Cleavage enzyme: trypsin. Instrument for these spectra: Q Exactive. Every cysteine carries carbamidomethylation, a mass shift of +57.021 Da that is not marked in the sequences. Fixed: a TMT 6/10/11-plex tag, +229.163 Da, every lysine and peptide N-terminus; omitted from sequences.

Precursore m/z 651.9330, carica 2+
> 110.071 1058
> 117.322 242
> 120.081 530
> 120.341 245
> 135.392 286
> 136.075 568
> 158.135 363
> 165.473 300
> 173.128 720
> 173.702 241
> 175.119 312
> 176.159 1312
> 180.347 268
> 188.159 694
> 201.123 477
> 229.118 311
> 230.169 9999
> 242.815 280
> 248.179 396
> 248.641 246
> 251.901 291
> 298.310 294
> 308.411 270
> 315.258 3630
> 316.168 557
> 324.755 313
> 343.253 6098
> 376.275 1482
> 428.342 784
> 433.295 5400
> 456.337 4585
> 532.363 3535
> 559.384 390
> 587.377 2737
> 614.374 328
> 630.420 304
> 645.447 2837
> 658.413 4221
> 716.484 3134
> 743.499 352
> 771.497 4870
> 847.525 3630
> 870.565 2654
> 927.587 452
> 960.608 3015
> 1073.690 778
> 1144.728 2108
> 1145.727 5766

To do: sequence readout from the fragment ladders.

The precursor ion at m/z 651.9330 carries charge 2+, so its neutral mass is 1301.851 Da.

y ions: C-terminus first, starting mass water plus a proton (19.018):
y1 376.275: +357.257 = K(+229.16)
y2 433.295: +57.020 = G
y3 532.363: +99.068 = V
y4 645.447: +113.084 = L/I
y5 716.484: +71.037 = A
y6 847.525: +131.041 = M
y7 960.608: +113.083 = L/I
What remains between the final y ion and the whole peptide (MH+)? 342.25 = L/I with the terminal +229.16

b series, read from the N-terminus, starting from a proton (1.007):
b1 343.253: +342.246 = L/I with the terminal +229.16
b2 456.337: +113.084 = L/I
b3 587.377: +131.040 = M
b4 658.413: +71.036 = A
b5 771.497: +113.084 = L/I
b6 870.565: +99.068 = V
b7 927.587: +57.022 = G
Delta (MH+ - H2O - last b): 357.26 = K(+229.16)

Sequence matched: LLMALVGK (theoretical mass 1301.851 Da). The masses do not tell L from I, so that choice is not read from the ladders.

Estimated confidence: 0.99
Annotation: 230.169: intact tag, 315.258: a_1, 316.168: LMA internal, 343.253: b_1, 376.275: y_1, 428.342: a_2, 433.295: y_2, 456.337: b_2, 532.363: y_3, 559.384: a_3, 587.377: b_3, 630.420: a_4, 645.447: y_4, 658.413: b_4, 716.484: y_5, 743.499: a_5, 771.497: b_5, 847.525: y_6, 870.565: b_6, 927.587: b_7, 960.608: y_7